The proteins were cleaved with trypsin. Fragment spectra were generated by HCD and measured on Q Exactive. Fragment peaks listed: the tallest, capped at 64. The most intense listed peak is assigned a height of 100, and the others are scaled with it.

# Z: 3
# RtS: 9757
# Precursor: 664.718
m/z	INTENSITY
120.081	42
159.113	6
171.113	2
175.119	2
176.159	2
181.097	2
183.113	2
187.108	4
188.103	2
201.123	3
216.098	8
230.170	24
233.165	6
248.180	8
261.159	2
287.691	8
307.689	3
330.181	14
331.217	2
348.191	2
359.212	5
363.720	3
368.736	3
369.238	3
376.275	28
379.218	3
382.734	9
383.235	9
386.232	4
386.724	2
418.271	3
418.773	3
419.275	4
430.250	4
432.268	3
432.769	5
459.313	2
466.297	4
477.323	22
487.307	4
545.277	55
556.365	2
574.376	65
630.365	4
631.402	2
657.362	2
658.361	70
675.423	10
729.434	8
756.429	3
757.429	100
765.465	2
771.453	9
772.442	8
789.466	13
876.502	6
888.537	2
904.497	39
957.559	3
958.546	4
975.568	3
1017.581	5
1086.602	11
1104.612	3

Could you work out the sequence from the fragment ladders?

The precursor at m/z 664.718, charge 3+, has a neutral mass of 1991.132 Da.

Series: y; read from: C-terminus; start: water plus a proton (19.018):
y1 376.275: +357.257 = K(+229.16)
y2 477.323: +101.048 = T
y3 574.376: +97.053 = P
y4 675.423: +101.047 = T
y5 789.466: +114.043 = N
y6 888.537: +99.071 = V
y7 975.568: +87.031 = S
Delta (MH+ - last y): 1016.57 = a stretch of undetermined residues

b series, N-terminal end first, starting from the mass of a proton (1.007):
b1 359.212: +358.205 = E with the terminal +229.16
b2 430.250: +71.038 = A
b3 545.277: +115.027 = D
b4 658.361: +113.084 = L/I
b5 757.429: +99.068 = V
b6 904.497: +147.068 = F
b7 1017.581: +113.084 = L/I
b8 1104.612: +87.031 = S

The peptide comes out as (+229.16)-EADLVFISVNTPTK(+229.16), calculated mass 1991.134 Da. Note that the steps do not separate L from I.

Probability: 99%
Annotated peaks: {"376.275": "y1", "477.323": "y2", "574.376": "y3", "287.691": "y3^2", "675.423": "y4", "789.466": "y5", "888.537": "y6", "975.568": "y7", "359.212": "b1", "430.250": "b2", "545.277": "b3", "658.361": "b4", "757.429": "b5", "904.497": "b6", "1017.581": "b7", "1104.612": "b8", "459.313": "y2-H2O", "556.365": "y3-H2O", "771.453": "y5-H2O", "772.442": "y5-NH3", "386.232": "y5-H2O^2", "386.724": "y5-NH3^2", "957.559": "y7-H2O", "958.546": "y7-NH3", "1086.602": "b8-H2O", "331.217": "a1", "630.365": "a4", "729.434": "a5", "876.502": "a6", "159.113": "internal SV-CO", "183.113": "internal IS-H2O", "187.108": "internal SV", "188.103": "internal NT-CO", "201.123": "internal IS", "216.098": "internal NT", "233.165": "internal FI-CO", "261.159": "internal FI", "330.181": "internal FIS-H2O", "348.191": "internal FIS", "120.081": "imm F", "230.170": "whole tag"}